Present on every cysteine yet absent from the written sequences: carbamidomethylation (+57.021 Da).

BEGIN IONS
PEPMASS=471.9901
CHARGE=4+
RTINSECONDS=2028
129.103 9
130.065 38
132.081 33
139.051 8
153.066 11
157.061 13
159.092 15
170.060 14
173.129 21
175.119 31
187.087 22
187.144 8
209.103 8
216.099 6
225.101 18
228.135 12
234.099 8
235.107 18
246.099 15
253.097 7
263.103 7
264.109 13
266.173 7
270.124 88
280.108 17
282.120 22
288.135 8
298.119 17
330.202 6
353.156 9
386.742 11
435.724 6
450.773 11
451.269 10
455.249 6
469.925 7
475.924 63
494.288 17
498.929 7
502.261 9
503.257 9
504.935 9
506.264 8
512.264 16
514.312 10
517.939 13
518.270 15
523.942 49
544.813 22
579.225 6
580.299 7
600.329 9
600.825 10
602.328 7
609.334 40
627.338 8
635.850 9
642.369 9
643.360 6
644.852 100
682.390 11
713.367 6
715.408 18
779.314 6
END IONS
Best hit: EWGSHAQ[Deamidated]TSQIQSIRR - 99%
Error: +4.0 ppm | Share of listed intensity explained: 49% | Bond coverage: 12 of 15 | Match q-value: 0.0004 | Organism: Homo sapiens | Neutral mass: 1883.931 Da
Fragment annotation:
175.12 y1 +R
266.17 y4^2+ +SIR
330.20 y5^2+ +Q
386.74 y6^2+ +I
450.77 y7^2+ +Q
494.29 y8^2+ +S
544.81 y9^2+ +T
609.33 y10^2+ +Q[Deamidated]
644.85 y11^2+ +A
475.92 y12^3+ +H
504.94 y13^3+ +S
523.94 y14^3+ +G
514.31 y4-NH3
642.37 y5-NH3
600.33 y10-H2O^2+
600.83 y10-NH3^2+
635.85 y11-H2O^2+
298.12 b2-H2O
779.31 b7-H2O
288.14 a2
209.10 internal-HA
216.10 internal-SQ
264.11 internal-GSH-H2O
282.12 internal-GSH
353.16 internal-GSHA
159.09 Imm-W

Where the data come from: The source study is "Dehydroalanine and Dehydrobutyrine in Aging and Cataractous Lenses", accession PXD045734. The sample was obtained from Homo sapiens. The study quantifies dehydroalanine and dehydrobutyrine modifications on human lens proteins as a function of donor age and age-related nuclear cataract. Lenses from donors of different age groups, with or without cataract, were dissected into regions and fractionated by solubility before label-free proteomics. Lens regions homogenized and split into water-soluble, urea-soluble and urea-insoluble fractions; reduced, alkylated, trypsin-digested, STAGE-tip cleaned; nanoLC C18 90-min gradient, Q Exactive Plus, data-dependent HCD MS/MS. Recorded for this sample: material: lens fiber cells; extract: urea-insoluble fraction; lens region: inner nucleus. The enzyme used for digestion was trypsin. The fragments were produced by HCD.